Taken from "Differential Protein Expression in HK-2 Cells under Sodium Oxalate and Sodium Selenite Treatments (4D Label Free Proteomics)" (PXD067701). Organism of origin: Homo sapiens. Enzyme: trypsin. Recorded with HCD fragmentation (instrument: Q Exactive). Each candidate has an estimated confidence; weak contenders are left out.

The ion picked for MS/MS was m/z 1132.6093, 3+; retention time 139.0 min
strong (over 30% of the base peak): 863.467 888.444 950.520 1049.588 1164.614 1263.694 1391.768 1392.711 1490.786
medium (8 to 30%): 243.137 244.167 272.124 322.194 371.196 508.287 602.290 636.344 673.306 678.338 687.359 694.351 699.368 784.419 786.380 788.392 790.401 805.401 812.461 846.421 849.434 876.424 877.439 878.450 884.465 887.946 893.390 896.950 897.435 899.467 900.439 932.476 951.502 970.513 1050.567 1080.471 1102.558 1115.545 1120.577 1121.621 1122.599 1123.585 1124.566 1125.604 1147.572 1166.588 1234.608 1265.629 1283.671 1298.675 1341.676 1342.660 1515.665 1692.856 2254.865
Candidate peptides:
1. AEAVC[+57.0215]AALLASHPTAEVTIVQVDVSNLQSVFR - 99%
Modified residues: carbamidomethylation on C5; Molecular formula: C148H243N41O48S; Precursor error: +14.9 ppm; Intensity explained: 48%; Cleavages seen: 18 of 31; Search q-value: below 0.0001; Protein: 3-keto-steroid reductase/17-beta-hydroxysteroid dehydrogenase 7 (HSD17B7, P56937); Taxon: Homo sapiens; Observed mass: 3394.806 Da; Order not shown by the fragments: A1-A3, C5-A7, S11-T14, A15-V17, V20-Q21, N26-L27, S29-V30, F31-R32
Identified fragments:
m/z 1164.61: y10
m/z 950.52: y8
m/z 1263.69: y11
m/z 1392.71: b14
m/z 1490.79: y13
m/z 888.44: b18-H2O 2+ iso1
m/z 1049.59: y9
m/z 863.47: y7
m/z 786.38: b8
m/z 636.34: y5
m/z 508.29: y4
m/z 887.95: b18-H2O 2+
m/z 1147.57: y10-NH3
m/z 896.95: b18 2+
m/z 322.19: y2
m/z 371.20: b4
m/z 846.42: b17 2+
m/z 673.31: b7
m/z 970.51: b10
m/z 687.36: y12-H2O 2+
m/z 272.12: b3
m/z 899.47: b9